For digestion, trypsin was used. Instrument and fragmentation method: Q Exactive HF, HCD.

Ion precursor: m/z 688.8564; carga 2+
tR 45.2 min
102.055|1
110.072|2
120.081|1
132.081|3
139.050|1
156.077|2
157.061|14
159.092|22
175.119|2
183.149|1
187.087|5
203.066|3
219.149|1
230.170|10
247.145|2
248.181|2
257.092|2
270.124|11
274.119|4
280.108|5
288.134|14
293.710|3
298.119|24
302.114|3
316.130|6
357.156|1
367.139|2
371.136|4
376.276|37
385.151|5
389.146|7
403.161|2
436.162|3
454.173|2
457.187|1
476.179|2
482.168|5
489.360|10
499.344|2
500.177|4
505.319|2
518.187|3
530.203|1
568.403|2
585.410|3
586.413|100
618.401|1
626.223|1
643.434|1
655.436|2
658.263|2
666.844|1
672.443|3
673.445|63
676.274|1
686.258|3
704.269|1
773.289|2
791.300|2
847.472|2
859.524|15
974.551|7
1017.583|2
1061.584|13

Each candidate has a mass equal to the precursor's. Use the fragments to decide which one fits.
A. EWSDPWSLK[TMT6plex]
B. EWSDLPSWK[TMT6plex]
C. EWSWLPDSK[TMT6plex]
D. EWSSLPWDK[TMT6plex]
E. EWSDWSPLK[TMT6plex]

The peptide is EWSDWSPLK[TMT6plex] (E). b and y ions matched to peaks: 8 for A, 7 for B, 5 for C, 5 for D and 12 for E.

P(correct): 0.99
Identified fragments:
ion	m/z
y1	376.276
y2	489.360
y3	586.413
y4	673.445
y5	859.524
y6	974.551
y7	1061.584
b2	316.130
b3	403.161
b4	518.187
b5	704.269
b6	791.300
y3-H2O	568.403
y4-H2O	655.436
b2-H2O	298.119
b3-H2O	385.151
b4-H2O	500.177
b5-H2O	686.258
b6-H2O	773.289
a1	102.055
a2	288.134
a5	676.274
int(SD)	203.066
int(WS)	274.119
int(DW)	302.114
int(WSD-H2O)	371.136
int(WSD)	389.146
int(SDWS)	476.179
imm(W)	159.092
intact tag	230.170